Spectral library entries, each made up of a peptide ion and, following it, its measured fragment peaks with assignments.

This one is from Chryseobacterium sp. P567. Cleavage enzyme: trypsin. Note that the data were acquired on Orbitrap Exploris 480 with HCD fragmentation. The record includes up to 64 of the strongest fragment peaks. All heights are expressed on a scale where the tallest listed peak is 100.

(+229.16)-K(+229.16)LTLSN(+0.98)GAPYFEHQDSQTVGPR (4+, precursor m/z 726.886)
110.071	95	Imm-H
120.081	42	Imm-F
136.076	10	Imm-Y
202.078	11	?
230.170	10	intact tag
233.128	13	int. PY-CO
249.098	7	int. EH-H2O
255.145	6	y2-NH3
261.123	11	int. PY
266.125	7	int. HQ
267.109	6	int. EH
276.134	10	?
304.129	8	?
312.167	10	y3-NH3
329.193	15	y3
336.763	6	?
350.760	6	b2++
373.151	5	?
376.276	5	?
387.286	5	?
391.161	6	?
401.283	17	b3++
408.191	7	int. PYF
428.262	5	y4
443.828	6	?
457.825	11	b4++
501.342	11	b5++
510.347	13	?
529.308	7	y5
537.234	7	int. PYFE
545.258	8	?
547.340	6	?
558.855	75	b6++
562.775	27	y10++
587.366	32	b7++
608.887	17	?
622.884	100	b8++
634.372	14	?
640.020	8	b13+++
645.696	7	?
671.409	21	b9++
682.708	6	b14+++
721.049	8	b15+++
722.632	14	precursor-NH3++++
722.882	14	precursor-NH3++++ 13C
738.944	19	?
744.398	32	y7
747.456	9	?
752.942	47	b10++
812.481	9	?
820.756	5	?
826.476	17	b11++
830.888	10	y14++
859.424	54	y8
876.516	6	?
877.505	5	?
890.997	28	b12++
894.919	7	y16++
969.474	5	y9-H2O
970.461	11	y9-NH3
987.484	55	y9
1124.543	24	y10
1244.761	14	b8
1253.586	11	y11
Probability: 99%

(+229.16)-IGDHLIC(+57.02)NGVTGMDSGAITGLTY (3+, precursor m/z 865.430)
110.071	18	Imm-H
120.081	12	?
136.075	30	Imm-Y
143.118	11	?
159.076	12	int. TG
159.091	11	?
165.054	9	?
182.081	43	y1
187.144	9	int. IT-CO
197.128	14	int. IT-H2O
202.077	70	?
215.139	25	int. IT
230.170	29	intact tag
237.123	12	?
254.149	13	int. ITG-H2O
265.117	15	y2-H2O
272.160	29	int. ITG
283.128	79	y2
326.684	40	b4++
332.101	10	int. C(+57.02)NG
355.198	14	?
373.208	17	int. TGLT
376.275	28	?
383.226	43	b5++
405.144	12	int. TGMD
435.224	12	y4-H2O
439.768	15	b6++
515.302	39	b3
519.784	17	b7++
536.268	10	y5-H2O
539.338	17	?
576.805	19	b8++
605.315	100	b9++
620.234	11	?
632.338	15	?
640.852	42	?
646.336	10	b10-NH3++
652.361	53	b4
654.849	63	b10++
685.481	10	?
696.368	34	b11-H2O++
705.373	33	b11++
724.878	33	b12-H2O++
733.883	61	b12++
737.451	12	a5
765.443	58	b5
772.513	9	?
799.404	14	b13++
799.905	17	b13++ 13C
848.409	10	b14-NH3++
856.915	35	b14++
878.527	70	b6
891.426	13	b15-H2O++
900.431	12	b15++
919.939	33	b16-H2O++
920.438	45	b16-NH3++
928.943	43	b16++
955.953	13	b17-NH3++
964.461	35	b17++
964.963	48	b17++ 13C
1038.557	14	b7
1152.600	13	b8
1209.619	11	b9
1308.693	32	b10
Probability: 99%

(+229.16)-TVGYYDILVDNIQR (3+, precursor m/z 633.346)
110.071	4	?
116.070	2	?
120.080	25	?
136.075	57	Imm-Y
158.092	2	y1-NH3
175.119	21	y1
185.164	7	int. LV-CO
199.180	3	?
201.123	7	int. DI-CO
202.077	9	?
213.159	3	int. LV
229.118	3	int. DI
230.077	5	int. DN
230.170	6	intact tag
233.164	3	?
269.124	2	?
279.097	16	int. YD
286.151	8	y2-NH3
303.177	5	y2
329.145	5	int. VDN
331.217	9	b1
343.162	2	int. DNI
376.275	3	?
416.261	4	y3
430.286	8	b2
435.271	5	?
442.229	3	int. LVDN
487.307	25	b3
513.272	3	y4-NH3
517.244	5	?
530.304	30	y4
550.297	2	?
557.386	2	?
622.375	11	a4
628.304	3	y5-NH3
645.331	38	y5
646.284	7	?
650.370	50	b4
661.331	2	?
678.356	8	?
689.329	3	?
694.445	3	?
716.320	4	?
717.324	18	?
727.371	3	y6-NH3
744.398	51	y6
793.382	15	?
813.431	8	b5
820.368	4	?
840.456	3	y7-NH3
847.362	3	?
848.363	14	?
856.474	3	?
857.481	31	y7
906.465	8	?
928.459	100	b6
970.567	4	y8
995.433	3	?
1013.546	2	a7
1041.542	17	b7
1053.530	5	?
1085.593	4	y9
1154.631	2	b8
1155.627	2	b8 13C
Probability: 99%

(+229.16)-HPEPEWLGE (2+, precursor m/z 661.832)
110.071	8	Imm-H
136.075	6	?
148.060	14	y1
159.092	100	Imm-W
170.045	6	?
171.113	6	int. LG
173.149	6	?
175.119	4	?
175.156	4	?
187.071	4	y2-H2O
199.108	9	int. PE-CO
202.077	15	?
205.082	21	y2
227.102	35	int. PE
230.170	34	intact tag
248.180	21	?
255.148	4	?
272.176	11	int. WL-CO
283.168	5	?
284.124	3	?
296.124	3	?
297.166	11	?
300.171	4	int. WL
318.166	6	y3
324.155	6	int. PEP
339.234	11	a1
345.692	13	b4++
367.229	84	b1
376.276	5	?
385.187	9	?
396.216	10	?
410.213	48	b5++
413.182	26	int. PEW
453.198	5	int. PEPE
464.281	3	b2
480.252	4	?
481.258	12	?
489.256	13	?
503.253	15	b6++
526.264	4	int. PEWL
559.796	10	b7++
565.329	9	a3
587.428	4	?
588.304	3	b8++
593.324	92	b3
611.282	3	?
624.393	3	?
629.853	8	?
639.278	3	int. PEPEW
737.475	3	?
791.423	14	a5
819.418	91	b5
868.455	3	?
876.439	5	?
913.981	3	?
961.522	5	?
962.549	3	?
977.503	20	a6
989.522	5	?
1005.497	22	b6
1094.734	3	?
1164.768	6	?
1165.770	23	?
1166.771	27	?
Probability: 99%